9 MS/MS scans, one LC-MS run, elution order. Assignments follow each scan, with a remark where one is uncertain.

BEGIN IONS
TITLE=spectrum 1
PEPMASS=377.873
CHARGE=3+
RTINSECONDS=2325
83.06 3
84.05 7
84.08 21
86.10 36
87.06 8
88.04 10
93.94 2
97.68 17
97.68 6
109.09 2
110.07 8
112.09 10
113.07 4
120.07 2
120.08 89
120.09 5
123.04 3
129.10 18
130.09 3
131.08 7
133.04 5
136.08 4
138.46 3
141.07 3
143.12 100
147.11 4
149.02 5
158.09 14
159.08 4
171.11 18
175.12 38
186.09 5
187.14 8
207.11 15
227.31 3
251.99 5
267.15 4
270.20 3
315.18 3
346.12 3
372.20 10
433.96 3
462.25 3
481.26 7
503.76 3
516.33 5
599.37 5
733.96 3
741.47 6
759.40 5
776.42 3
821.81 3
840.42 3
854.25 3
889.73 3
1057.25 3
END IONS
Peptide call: unassigned

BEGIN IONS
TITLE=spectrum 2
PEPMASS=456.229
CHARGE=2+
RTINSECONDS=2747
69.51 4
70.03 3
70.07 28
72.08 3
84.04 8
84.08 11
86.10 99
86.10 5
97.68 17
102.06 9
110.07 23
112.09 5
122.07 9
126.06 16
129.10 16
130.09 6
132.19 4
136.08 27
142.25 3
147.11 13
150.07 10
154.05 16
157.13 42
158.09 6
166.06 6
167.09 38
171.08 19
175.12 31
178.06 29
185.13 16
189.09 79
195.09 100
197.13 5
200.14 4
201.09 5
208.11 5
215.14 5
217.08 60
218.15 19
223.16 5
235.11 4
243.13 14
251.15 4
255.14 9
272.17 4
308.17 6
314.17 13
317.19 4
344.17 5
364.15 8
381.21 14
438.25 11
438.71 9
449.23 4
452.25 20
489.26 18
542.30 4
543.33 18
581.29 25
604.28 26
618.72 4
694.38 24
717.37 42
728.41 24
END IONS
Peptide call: GHLDQWR (toss-up, 60%); else SEIEAYAK isolated at M+1 (long shot, 20%)
Matched peaks for the first candidate: 84.04 is imm Q-NH3, 86.10 is imm L/I, 110.07 is imm H, 112.09 is imm R-NH3, 158.09 is y1-NH3, 167.09 is a2, 175.12 is y1, 195.09 is b2, 308.17 is b3, 344.17 is y2-NH3, 489.26 is y3, 604.28 is y4, 717.37 is y5

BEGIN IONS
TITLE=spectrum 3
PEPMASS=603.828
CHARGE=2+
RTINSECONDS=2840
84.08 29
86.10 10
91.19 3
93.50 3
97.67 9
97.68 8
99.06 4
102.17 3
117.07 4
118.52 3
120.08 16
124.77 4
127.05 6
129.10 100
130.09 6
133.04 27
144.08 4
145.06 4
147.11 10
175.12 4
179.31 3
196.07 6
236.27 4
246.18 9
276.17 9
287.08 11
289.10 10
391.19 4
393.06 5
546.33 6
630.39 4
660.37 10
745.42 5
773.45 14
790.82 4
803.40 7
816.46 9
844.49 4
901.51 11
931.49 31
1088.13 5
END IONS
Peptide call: FKDADDVLRK (very likely, 90%)
Matched peaks: 84.08 is imm K-NH3, 86.10 is imm L/I, 120.08 is imm F, 129.10 is y1-H2O, 130.09 is y1-NH3, 147.11 is y1, 276.17 is b2, 391.19 is b3, 630.39 is y5, 745.42 is y6, 816.46 is y7, 931.49 is y8
Likely also present: GSC[Carbamidomethyl]GALNSNVVK (2+), giving 145.06 is b2, 246.18 is y2, 546.33 is y5, 660.37 is y6, 773.45 is y7, 844.49 is y8, 901.51 is y9

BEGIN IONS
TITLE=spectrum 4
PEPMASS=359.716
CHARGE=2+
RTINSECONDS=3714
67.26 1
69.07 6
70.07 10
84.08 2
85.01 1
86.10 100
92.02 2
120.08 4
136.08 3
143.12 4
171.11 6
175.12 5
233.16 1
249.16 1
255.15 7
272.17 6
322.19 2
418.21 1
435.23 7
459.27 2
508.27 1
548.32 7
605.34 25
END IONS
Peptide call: none found

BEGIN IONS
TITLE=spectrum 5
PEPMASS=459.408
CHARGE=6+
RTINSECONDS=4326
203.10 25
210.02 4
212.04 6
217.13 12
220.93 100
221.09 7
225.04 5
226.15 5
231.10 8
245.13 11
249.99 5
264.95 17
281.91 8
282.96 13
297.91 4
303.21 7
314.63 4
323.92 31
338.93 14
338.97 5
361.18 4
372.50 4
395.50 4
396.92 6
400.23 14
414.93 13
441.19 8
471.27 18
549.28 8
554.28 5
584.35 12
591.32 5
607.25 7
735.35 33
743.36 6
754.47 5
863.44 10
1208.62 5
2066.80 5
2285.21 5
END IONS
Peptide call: not identified

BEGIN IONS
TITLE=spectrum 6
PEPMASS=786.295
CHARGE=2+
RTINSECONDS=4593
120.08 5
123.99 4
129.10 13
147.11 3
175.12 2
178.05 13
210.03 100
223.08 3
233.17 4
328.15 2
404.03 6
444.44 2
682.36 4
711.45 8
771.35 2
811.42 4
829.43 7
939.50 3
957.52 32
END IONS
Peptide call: no confident match

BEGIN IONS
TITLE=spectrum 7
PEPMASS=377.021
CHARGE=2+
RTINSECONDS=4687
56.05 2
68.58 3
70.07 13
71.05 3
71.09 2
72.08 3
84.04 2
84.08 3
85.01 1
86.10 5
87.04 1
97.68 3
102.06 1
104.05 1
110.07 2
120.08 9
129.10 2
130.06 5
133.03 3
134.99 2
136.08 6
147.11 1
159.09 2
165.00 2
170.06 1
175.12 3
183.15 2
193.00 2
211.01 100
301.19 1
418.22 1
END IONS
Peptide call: not identified

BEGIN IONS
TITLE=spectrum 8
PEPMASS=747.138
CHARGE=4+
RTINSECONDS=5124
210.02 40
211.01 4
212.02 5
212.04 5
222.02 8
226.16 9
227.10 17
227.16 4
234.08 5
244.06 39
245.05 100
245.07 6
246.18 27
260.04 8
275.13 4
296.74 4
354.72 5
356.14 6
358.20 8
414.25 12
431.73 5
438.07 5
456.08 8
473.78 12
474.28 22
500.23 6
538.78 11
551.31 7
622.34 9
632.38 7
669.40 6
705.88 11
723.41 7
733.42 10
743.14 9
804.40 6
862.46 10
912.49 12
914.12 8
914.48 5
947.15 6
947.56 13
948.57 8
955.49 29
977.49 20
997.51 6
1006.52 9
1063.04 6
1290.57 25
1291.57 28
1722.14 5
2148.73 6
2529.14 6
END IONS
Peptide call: no confident match

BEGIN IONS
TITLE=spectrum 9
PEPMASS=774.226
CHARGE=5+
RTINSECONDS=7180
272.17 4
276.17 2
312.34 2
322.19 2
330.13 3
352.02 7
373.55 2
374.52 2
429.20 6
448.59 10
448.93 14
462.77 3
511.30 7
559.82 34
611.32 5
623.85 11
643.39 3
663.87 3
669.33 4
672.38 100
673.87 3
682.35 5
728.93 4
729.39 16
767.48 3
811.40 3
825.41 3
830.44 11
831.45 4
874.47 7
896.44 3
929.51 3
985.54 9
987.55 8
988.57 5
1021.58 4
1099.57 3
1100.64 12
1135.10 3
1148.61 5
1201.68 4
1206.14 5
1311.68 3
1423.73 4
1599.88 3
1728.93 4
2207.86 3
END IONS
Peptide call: not identified

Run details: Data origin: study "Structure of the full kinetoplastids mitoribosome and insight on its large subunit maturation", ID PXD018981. Species in the dataset: Leishmania tarentolae and Trypanosoma cruzi cruzi. Cryo-EM study of mitoribosomes purified from the kinetoplastid parasites Leishmania tarentolae and Trypanosoma cruzi. Proteomics of the purified mitoribosome samples identifies their protein composition. The two species are analysed separately, without a treatment comparison. Digestion was done with trypsin. The measurements used Q Exactive as the mass spectrometer and HCD for fragmentation.